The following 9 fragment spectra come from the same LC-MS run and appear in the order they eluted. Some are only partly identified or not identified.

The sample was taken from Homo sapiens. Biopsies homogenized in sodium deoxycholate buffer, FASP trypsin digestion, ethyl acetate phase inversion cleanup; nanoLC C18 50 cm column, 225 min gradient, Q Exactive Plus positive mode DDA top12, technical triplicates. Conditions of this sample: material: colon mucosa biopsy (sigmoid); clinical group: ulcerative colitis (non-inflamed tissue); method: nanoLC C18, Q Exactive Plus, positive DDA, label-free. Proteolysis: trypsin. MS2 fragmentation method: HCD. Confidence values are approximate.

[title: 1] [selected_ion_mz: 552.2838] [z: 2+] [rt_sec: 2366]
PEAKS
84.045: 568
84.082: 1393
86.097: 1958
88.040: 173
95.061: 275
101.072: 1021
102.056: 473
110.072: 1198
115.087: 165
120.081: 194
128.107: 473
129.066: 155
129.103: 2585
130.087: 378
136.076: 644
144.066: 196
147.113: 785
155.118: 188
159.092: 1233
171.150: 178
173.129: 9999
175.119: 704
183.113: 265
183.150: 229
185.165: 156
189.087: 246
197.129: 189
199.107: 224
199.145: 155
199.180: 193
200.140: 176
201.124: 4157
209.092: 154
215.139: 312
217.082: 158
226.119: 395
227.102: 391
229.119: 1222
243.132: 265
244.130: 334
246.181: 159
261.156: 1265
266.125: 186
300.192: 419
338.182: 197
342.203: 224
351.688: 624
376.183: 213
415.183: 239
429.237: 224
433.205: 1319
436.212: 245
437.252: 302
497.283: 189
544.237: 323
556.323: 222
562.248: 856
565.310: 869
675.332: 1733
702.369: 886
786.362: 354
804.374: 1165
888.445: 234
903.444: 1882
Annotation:
147.113: y1 +K
261.156: y2 +N
376.183: y3 +D
433.205: y4 +G
562.248: y5 +E
675.332: y6 +L
804.374: y7 +Q[Deamidated]
903.444: y8 +V
201.124: b2 +TV
300.192: b3 +V
429.237: b4 +Q[Deamidated]
129.103: y1-H2O
130.087: y1-NH3
244.130: y2-NH3
544.237: y5-H2O
786.362: y7-H2O
183.113: b2-H2O
173.129: a2
171.150: VV-CO internal
199.145: VV internal
215.139: Q[Deamidated]L-CO internal
229.119: VQ[Deamidated] internal
243.132: Q[Deamidated]L internal
342.203: VQ[Deamidated]L internal
415.183: LEGD internal
84.045: imm. E-H2O
84.082: imm. K-NH3
86.097: imm. L/I
88.040: imm. D
102.056: imm. E
Proposed peptide: TVVQ[Deamidated]LEGDNK
Confidence: near certain
Order not fixed by the main ion series: T1-V2

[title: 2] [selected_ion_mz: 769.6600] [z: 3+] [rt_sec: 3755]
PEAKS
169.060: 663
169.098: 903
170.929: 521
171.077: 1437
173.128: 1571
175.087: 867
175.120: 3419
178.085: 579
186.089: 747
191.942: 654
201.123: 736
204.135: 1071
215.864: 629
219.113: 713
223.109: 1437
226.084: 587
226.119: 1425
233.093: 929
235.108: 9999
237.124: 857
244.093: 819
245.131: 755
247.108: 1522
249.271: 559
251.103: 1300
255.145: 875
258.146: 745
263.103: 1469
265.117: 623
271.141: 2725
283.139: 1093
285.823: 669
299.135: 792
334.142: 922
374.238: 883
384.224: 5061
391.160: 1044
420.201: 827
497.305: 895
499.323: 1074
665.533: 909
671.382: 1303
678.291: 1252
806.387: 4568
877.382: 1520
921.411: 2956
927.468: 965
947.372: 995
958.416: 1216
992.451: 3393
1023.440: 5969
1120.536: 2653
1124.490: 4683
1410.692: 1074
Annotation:
175.120: y1 +R
420.201: y3 +MN
678.291: y5 +EE
806.387: y6 +K
921.411: y7 +D
992.451: y8 +A
1120.536: y9 +K
958.416: y15^2
263.103: b2 +DF
391.160: b3 +Q
235.108: a2
Proposed peptide: DFQYNEEEMKADKEEMNR selected as M+1
Confidence: toss-up
Also possible: DFQYN[Deamidated]EEEMKADKEEMNR (long shot)

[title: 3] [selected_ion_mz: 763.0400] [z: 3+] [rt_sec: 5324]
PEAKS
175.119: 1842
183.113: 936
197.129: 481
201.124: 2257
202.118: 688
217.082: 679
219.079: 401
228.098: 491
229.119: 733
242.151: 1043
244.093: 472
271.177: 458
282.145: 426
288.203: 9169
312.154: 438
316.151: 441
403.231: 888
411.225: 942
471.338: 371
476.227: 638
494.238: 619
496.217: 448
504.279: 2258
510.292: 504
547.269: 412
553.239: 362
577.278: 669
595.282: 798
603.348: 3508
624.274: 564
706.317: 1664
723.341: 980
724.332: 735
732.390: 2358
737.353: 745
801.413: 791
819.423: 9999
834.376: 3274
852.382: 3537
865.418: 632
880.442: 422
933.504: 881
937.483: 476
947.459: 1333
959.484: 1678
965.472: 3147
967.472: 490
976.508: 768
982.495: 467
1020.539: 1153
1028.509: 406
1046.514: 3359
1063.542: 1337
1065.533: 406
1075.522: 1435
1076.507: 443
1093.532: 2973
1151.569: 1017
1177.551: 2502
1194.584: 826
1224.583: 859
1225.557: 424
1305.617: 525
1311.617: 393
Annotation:
175.119: y1 +R
288.203: y2 +L
403.231: y3 +D
202.118: y3^2
504.279: y4 +T
603.348: y5 +V
732.390: y6 +E
819.423: y7 +S
976.508: y8 +R[Deamidated]
1063.542: y9 +S
1194.584: y10 +M
229.119: b2 +EV
494.238: b5 +AGH
595.282: b6 +T
724.332: b7 +E
852.382: b8 +Q
965.472: b9 +L
1093.532: b10 +Q
547.269: b10^2
1224.583: b11 +M
1311.617: b12 +S
271.177: y2-NH3
801.413: y7-H2O
959.484: y8-NH3
1046.514: y9-NH3
1177.551: y10-NH3
1305.617: y11-NH3
282.145: b3-H2O
476.227: b5-H2O
577.278: b6-H2O
706.317: b7-H2O
834.376: b8-H2O
947.459: b9-H2O
1075.522: b10-H2O
1076.507: b10-NH3
201.124: a2
937.483: a9
1065.533: a10
217.082: SE internal
219.079: MS internal
242.151: QL internal
316.151: SEV internal
496.217: HTEQ internal
Proposed peptide: EVAGHTEQLQMSR[Deamidated]SEVTDLR
Confidence: near certain
Order not fixed by the main ion series: E1-V2, A3-H5

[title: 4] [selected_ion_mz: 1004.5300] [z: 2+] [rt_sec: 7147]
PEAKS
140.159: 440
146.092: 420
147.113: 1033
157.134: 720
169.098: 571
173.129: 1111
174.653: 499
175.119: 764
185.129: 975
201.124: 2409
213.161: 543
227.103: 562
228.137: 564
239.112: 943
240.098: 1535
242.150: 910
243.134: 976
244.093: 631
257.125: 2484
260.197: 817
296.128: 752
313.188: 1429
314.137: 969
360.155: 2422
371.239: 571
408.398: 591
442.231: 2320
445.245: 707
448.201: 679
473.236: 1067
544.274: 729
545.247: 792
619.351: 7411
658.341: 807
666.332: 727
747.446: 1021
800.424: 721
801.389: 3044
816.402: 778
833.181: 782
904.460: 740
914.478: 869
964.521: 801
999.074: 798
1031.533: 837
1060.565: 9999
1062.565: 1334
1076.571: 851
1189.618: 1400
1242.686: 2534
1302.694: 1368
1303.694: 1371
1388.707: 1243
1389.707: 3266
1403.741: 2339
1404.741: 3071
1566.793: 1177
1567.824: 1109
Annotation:
147.113: y1 +K
260.197: y2 +L
619.351: y5 +PFD
747.446: y6 +K
1060.565: y9 +PSE
1189.618: y10 +E
1302.694: y11 +L
1403.741: y12 +T
1566.793: y13 +Y
185.129: b2 +AL
313.188: b3 +Q
1388.707: b12
800.424: b7-H2O
157.134: a2
314.137: EPS internal
360.155: PFD internal
442.231: PSEK internal
1303.694: y11 iso1
1389.707: b12 iso1
1404.741: y12 iso1
Proposed peptide: ALQQYTLEPSEKPFDLK selected as M+1
Confidence: very likely
Order not fixed by the main ion series: A1-L2, P9-E11, P13-D15

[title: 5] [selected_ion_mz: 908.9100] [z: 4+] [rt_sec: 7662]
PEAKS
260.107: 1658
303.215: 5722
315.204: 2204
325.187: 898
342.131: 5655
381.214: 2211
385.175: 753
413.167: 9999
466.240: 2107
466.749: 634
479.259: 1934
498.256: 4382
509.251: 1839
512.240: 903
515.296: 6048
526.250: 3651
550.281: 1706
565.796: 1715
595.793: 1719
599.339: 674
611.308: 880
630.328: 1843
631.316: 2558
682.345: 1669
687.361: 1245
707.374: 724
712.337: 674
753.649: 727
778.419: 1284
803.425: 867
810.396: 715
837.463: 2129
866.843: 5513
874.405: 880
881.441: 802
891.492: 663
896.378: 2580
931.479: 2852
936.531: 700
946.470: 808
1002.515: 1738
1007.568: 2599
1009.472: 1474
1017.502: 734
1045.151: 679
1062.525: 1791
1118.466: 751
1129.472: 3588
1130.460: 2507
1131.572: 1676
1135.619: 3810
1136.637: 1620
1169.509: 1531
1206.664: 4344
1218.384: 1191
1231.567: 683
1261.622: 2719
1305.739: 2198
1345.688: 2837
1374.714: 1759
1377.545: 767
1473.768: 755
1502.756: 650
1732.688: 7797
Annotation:
303.215: y2 +KR
515.296: y4 +PD
630.328: y5 +D
874.405: y7 +ED
1118.466: y9 +ED
1377.545: y12 +SGD
1732.688: y15 +PEE
866.843: y15^2
1129.472: y20^2
550.281: b5
803.425: b8 +PGV
931.479: b9 +Q
466.240: b9^2
1062.525: b10 +M
595.793: b11^2 +Q
1261.622: b12 +A
631.316: b12^2
1374.714: b13 +I
325.187: APGV internal
342.131: PED internal
413.167: PEDA internal
526.250: PEDAI internal
Proposed peptide: MLPHAPGVQMQAIPEDAIPEESGDEDEDDPDKR selected as M+1
Confidence: very likely
Order not fixed by the main ion series: M1-A5, P6-V8, P14-I18, P19-E21, S22-D24, E25-D26, E27-D28, P30-D31, K32-R33

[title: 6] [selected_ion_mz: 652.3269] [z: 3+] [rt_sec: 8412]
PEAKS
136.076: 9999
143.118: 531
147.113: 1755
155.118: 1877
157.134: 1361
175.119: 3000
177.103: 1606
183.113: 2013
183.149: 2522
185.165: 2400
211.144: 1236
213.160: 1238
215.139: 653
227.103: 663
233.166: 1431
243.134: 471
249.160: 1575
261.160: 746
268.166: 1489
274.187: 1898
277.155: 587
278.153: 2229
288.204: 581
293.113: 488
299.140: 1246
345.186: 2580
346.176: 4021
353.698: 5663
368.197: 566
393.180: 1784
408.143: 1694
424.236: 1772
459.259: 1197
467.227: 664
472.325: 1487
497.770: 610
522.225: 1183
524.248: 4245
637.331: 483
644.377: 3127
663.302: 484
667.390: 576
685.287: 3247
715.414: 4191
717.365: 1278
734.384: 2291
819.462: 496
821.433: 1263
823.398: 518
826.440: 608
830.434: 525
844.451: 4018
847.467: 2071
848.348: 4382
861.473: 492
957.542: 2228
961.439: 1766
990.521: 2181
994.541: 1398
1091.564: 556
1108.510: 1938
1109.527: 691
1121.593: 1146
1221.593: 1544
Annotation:
147.113: y1 +K
278.153: y2 +M
393.180: y3 +D
522.225: y4 +E
685.287: y5 +Y
848.348: y6 +Y
961.439: y7 +L
1108.510: y8 +F
1221.593: y9 +L
524.248: b4
734.384: b6 +PI
847.467: b7 +L
424.236: b7^2
994.541: b8 +F
497.770: b8^2
717.365: b11^2 +LYY
830.434: b7-NH3
408.143: YED internal
136.076: imm. Y
Proposed peptide: KEEHPILFLYYEDMK
Confidence: near certain
Order not fixed by the main ion series: K1-H4, P5-I6

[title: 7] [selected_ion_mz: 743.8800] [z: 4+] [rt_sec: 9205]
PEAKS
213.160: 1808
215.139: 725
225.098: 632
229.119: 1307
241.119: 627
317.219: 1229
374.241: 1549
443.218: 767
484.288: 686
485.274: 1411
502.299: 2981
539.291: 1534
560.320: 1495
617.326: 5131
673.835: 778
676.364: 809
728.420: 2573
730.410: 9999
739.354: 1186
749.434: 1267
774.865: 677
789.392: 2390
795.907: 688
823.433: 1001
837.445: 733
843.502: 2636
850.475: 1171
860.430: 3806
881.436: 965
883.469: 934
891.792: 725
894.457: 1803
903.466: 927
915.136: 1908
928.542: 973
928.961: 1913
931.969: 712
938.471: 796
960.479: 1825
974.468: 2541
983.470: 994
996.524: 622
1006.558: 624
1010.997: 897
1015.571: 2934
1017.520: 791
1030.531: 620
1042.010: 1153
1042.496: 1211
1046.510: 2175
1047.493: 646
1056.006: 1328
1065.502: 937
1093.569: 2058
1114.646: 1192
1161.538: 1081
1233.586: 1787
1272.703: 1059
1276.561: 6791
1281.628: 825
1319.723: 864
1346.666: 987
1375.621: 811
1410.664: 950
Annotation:
317.219: y3 +GLK
374.241: y4 +G
502.299: y5 +Q
617.326: y6 +D
730.410: y7 +L
843.502: y8 +I
1006.558: y9 +Y
1281.628: y11 +DC[Carbamidomethyl]
1410.664: y12 +E
915.136: y24^3
229.119: b2 +EV
983.470: b17^2
485.274: y5-NH3
539.291: b5-H2O
749.434: b7-H2O
850.475: b8-H2O
1093.569: b10-H2O
1319.723: b12-H2O
894.457: b16-H2O^2
974.468: b17-H2O^2
1056.006: b18-H2O^2
215.139: LT internal
225.098: SH internal
Proposed peptide: EVATRPLTQDLLSHEDC[Carbamidomethyl]YILDQGGLK selected as M+1
Confidence: very likely
Order not fixed by the main ion series: E1-V2, A3-H14, D16-C17, G24-K26

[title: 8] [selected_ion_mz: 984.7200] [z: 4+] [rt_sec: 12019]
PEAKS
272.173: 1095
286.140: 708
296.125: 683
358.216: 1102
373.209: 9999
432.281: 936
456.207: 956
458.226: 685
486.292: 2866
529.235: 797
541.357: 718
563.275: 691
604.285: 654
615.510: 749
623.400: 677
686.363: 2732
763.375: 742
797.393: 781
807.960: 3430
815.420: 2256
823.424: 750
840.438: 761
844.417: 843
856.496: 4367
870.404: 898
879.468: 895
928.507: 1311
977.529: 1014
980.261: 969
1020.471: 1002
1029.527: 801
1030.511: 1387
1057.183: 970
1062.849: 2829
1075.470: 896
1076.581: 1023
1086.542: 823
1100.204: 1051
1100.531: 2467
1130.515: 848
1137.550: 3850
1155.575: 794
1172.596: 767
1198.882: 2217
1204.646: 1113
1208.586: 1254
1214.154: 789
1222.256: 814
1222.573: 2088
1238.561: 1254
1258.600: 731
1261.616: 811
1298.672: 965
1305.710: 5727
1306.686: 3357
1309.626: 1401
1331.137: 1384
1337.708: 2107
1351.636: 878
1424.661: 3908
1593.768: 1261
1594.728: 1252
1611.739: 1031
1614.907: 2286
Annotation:
373.209: y3 +PEK
486.292: y4 +L
686.363: y6 +AE
815.420: y7 +E
928.507: y8 +L
1593.768: y27^2
1062.849: y27^3
458.226: b5
797.393: y7-H2O
456.207: PDDK internal
Proposed peptide: GTIADYQPDDKATENC[Carbamidomethyl]VC[Carbamidomethyl]ILHNLSYQLEAELPEK selected as M+1
Confidence: long shot
Also possible: GTIADYQPDDKATENC[Carbamidomethyl]VC[Carbamidomethyl]ILHN[Deamidated]LSYQLEAELPEK (long shot); GTIADYQPDDKATENC[Carbamidomethyl]VC[Carbamidomethyl]ILHNLSYQ[Deamidated]LEAELPEK (long shot)

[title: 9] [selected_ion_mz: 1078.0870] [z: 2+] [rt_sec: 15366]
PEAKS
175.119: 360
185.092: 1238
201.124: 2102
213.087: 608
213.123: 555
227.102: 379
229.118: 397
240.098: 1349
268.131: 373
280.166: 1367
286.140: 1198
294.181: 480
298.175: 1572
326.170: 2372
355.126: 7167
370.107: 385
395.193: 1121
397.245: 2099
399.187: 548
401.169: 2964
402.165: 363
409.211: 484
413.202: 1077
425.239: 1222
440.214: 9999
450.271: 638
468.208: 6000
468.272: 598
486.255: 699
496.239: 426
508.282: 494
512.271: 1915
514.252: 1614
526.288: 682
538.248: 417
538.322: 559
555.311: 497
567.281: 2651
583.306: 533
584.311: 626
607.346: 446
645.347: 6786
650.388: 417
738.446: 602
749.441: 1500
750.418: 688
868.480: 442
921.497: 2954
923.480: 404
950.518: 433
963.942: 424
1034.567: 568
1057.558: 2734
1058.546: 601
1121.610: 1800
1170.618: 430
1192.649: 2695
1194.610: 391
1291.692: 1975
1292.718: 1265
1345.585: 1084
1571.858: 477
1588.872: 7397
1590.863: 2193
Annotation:
749.441: y7
921.497: y9 +GD
1121.610: y11 +SI
1192.649: y12 +A
1588.872: y16
240.098: b2 +[Gln->pyro-Glu]-QQ
355.126: b3 +D
468.208: b4 +I
567.281: b5 +V
1034.567: b10
1291.692: b13 +SIG
1571.858: y16-NH3
440.214: a4
280.166: PSL-H2O internal
286.140: IGD internal
298.175: PSL internal
397.245: IVPS internal
425.239: DIVP internal
555.311: PSLVAS internal
Proposed peptide: [Gln->pyro-Glu]-QQDIVPSLVASIGDTTSSLLK
Confidence: very likely
Order not fixed by the main ion series: Q1-Q2, P6-V9, S11-I12, T15-K21